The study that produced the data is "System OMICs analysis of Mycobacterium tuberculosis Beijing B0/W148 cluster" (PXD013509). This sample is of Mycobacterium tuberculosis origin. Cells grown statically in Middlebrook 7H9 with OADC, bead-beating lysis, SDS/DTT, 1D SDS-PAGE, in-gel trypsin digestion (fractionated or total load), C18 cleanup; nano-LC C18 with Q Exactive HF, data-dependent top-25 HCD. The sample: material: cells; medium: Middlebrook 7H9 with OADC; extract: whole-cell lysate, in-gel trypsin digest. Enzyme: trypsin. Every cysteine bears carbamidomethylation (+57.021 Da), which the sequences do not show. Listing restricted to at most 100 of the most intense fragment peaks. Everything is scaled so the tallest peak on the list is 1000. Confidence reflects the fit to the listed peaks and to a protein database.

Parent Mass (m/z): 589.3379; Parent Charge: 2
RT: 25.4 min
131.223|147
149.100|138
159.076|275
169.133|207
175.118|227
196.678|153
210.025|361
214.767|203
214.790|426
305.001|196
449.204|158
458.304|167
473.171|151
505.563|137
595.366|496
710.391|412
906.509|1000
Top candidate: GTIPVDHIVAR 0.99
Modifications: none; Molecular formula: C52H88N16O15; Cleavages seen: 6 of 10; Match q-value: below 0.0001; Observed mass: 1176.661 Da; Stretches of unproven order: G1-T2, P4-V5, I8-A10
Peak assignments:
159.076 → b2
175.118 → y1
458.304 → y4
595.366 → y5
710.391 → y6
906.509 → y8